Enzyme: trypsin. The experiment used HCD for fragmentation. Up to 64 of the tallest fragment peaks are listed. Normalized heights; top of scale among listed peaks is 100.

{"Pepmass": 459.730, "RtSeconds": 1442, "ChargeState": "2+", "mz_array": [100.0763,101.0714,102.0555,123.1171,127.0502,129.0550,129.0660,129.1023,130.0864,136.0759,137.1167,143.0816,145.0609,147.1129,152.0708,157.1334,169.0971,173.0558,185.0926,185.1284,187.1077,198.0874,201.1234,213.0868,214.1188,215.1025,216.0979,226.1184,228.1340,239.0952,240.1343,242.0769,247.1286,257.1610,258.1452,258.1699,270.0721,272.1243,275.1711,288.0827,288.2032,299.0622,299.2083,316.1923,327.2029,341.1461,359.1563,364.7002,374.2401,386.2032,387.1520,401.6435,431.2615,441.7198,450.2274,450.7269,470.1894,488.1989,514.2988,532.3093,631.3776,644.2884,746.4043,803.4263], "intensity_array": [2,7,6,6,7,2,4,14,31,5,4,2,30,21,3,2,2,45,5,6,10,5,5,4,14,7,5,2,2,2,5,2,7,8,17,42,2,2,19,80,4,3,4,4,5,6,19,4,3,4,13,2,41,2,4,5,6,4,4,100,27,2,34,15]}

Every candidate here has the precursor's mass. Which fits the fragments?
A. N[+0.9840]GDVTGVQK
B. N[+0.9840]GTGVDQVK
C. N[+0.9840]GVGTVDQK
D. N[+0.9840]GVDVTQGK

A fits best. In terms of matched b and y ions, the counts are 14 for A, 5 for B, 7 for C and 7 for D.

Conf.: 99%
Identified fragments: 147.11 [y1], 275.17 [y2], 374.24 [y3], 431.26 [y4], 532.31 [y5], 631.38 [y6], 316.19 [y6^2+], 746.40 [y7], 803.43 [y8], 173.06 [b2], 288.08 [b3], 387.15 [b4], 488.20 [b5], 644.29 [b7], 129.10 [y1-18], 130.09 [y1-17], 257.16 [y2-18], 258.15 [y2-17], 514.30 [y5-18], 364.70 [y7-18^2+], 270.07 [b3-18], 470.19 [b5-18], 145.06 [a2], 359.16 [a4], 450.73 [prec-18^2+], 187.11 [internal DV-28], 201.12 [internal VT], 215.10 [internal DV], 228.13 [internal VQ], 272.12 [internal GDV], 386.20 [internal TGVQ], 101.07 [Q immonium]